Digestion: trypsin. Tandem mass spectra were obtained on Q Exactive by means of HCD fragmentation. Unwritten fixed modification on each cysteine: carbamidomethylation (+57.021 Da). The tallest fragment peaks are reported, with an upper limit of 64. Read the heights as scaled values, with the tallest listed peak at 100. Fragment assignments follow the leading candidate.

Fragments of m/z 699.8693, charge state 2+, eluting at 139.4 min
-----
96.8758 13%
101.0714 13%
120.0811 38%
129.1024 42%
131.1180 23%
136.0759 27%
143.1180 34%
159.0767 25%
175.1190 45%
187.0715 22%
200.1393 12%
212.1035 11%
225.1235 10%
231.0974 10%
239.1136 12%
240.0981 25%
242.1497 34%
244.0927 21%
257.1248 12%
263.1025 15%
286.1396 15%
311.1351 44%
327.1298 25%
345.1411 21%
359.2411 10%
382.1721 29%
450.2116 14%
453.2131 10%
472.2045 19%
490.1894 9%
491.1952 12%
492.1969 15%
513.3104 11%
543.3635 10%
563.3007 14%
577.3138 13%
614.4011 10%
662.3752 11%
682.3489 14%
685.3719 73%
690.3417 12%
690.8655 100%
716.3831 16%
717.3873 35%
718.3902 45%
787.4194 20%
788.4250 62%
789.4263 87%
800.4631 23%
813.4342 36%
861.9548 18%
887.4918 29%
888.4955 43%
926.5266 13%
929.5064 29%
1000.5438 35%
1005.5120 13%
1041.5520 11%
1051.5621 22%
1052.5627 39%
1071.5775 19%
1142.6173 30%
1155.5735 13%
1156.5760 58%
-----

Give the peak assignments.
  175.12 y1
  359.24 y3
  543.36 y5
  614.40 y6
  800.46 y8
  929.51 y9
  1000.54 y10
  1071.58 y11
  1142.62 y12
  257.12 b2
  563.30 y12-NH3++
  239.11 b2-H2O
  240.10 b2-NH3
  311.14 b3-NH3
  382.17 b4-NH3
  453.21 b5-NH3
  101.07 a1
  690.87 precursor-H2O++

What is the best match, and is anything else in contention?
QQAAAEDAAALLAR
Probability correct: 99%
Also possible: none close